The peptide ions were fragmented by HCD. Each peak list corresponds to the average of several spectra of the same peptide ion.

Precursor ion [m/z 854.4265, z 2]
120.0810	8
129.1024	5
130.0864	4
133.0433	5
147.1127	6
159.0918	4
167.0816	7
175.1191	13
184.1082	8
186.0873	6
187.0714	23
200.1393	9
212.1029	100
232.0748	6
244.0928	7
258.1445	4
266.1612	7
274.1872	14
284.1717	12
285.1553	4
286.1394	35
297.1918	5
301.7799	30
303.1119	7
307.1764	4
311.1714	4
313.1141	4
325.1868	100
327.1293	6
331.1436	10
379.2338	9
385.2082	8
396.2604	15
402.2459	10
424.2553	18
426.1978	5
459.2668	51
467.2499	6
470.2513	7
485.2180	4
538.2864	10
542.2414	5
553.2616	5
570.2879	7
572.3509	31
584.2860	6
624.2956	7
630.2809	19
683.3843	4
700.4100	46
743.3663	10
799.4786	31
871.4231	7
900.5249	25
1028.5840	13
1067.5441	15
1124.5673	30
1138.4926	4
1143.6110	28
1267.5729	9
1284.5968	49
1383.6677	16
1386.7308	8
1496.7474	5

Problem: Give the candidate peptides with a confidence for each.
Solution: PNLVC(cam)GPVQIC(cam)WHK
Confidence: 0.99

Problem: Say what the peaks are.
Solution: y1 at 147.1127 | y2 at 284.1717 | y3 at 470.2513 | y4 at 630.2809 | y5 at 743.3663 | y6 at 871.4231 | y8 at 1067.5441 | y9 at 1124.5673 | y10 at 1284.5968 | y11 at 1383.6677 | y12 at 1496.7474 | b2 at 212.1029 | b3 at 325.1868 | b4 at 424.2553 | b5 at 584.2860 | y1-H2O at 129.1024 | y1-NH3 at 130.0864 | y2-H2O at 266.1612 | y10-NH3 at 1267.5729 | b3-H2O at 307.1764 | a2 at 184.1082 | a3 at 297.1918 | a4 at 396.2604 | imm(C(cam)) at 133.0433 | imm(W) at 159.0918

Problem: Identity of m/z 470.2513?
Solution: The ion observed at m/z 470.2513 is y3. It represents the last 3 residues (WHK), charge 1+.

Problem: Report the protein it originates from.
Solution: Glutamate decarboxylase alpha (gadA, P69908), residues 155 to 168; number of other genes with the same peptide: 1.

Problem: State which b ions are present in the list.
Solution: b2, b3, b4 and b5.

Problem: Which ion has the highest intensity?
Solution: That peak, m/z 212.1029, is b2: the first 2 residues (PN), charge 1+.